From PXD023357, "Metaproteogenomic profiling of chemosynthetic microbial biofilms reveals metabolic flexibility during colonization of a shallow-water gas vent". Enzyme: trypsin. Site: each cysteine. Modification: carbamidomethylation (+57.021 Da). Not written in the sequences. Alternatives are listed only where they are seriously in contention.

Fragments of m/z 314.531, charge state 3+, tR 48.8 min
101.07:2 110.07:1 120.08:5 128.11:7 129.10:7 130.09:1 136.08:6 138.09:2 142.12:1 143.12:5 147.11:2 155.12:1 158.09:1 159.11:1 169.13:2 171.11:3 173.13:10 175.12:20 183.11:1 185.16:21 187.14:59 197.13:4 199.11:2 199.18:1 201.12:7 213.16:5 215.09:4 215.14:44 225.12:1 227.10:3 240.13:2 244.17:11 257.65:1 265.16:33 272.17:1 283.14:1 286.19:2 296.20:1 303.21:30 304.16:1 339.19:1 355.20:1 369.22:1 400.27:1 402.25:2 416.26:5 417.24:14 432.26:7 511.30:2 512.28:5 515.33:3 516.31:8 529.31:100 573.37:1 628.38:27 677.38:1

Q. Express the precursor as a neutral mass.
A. 940.571 Da, where the mass equals 3 times (m/z − 1.00728).

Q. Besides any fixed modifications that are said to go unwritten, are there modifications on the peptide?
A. Nope.

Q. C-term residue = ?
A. That is arginine (R).

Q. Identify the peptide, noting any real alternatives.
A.
1) VTLVPEKR	0.99

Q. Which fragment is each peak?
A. y(1) 175.12, y(2) 303.21, y(3) 432.26, y(4) 529.31, y(4)(2+) 265.16, y(5) 628.38, b(2) 201.12, y(1)-17 158.09, y(2)-17 286.19, y(4)-18 511.30, y(4)-17 512.28, b(2)-18 183.11, b(3)-18 296.20, a(2) 173.13, int VP-28 169.13, int LV-28 185.16, int TL-28 187.14, int VP 197.13, int PE-28 199.11, int LV 213.16, int TL 215.14, int PE 227.10, int PEK 355.20